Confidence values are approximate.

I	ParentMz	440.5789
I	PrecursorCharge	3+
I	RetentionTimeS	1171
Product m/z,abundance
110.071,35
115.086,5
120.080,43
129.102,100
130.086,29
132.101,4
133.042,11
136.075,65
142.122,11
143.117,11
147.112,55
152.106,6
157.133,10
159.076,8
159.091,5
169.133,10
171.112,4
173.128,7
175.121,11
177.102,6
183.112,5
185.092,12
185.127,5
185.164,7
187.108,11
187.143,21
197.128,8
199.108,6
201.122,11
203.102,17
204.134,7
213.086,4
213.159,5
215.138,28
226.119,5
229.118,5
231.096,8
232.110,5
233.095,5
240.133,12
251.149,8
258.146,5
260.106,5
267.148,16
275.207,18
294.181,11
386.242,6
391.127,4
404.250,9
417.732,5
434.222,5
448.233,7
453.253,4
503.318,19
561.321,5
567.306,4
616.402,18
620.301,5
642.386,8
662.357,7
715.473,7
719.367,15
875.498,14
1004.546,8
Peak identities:
y1+ +K 147.112
y2+ +K 275.207
y3+ +E 404.250
y4+ +V 503.318
y5+ +I 616.402
y6+ +V 715.473
y7+ +C(cam) 875.498
y8+ +E 1004.546
b2+ +LT 215.138
y1-H2O+ 129.102
y1-NH3+ 130.086
y3-H2O+ 386.242
b2-H2O+ 197.128
a2+ 187.143
TEC(cam) internal 391.127
immonium C(cam) 133.042
Candidates, best first:
1) LTTEC(cam)VIVEKK (confident)
Chemical formula: C57H102N14O19S
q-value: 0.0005
Neutral mass: 1318.715 Da
Stretches of unproven order: L1-T2

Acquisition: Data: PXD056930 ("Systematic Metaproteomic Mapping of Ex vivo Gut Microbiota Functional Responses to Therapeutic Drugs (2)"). The sample: organism: human gut metagenome; material: feces (ex vivo cultured gut microbiota). Proteins were cut into peptides with trypsin. Peptides were fragmented with HCD and the spectra were recorded on Orbitrap Exploris 480.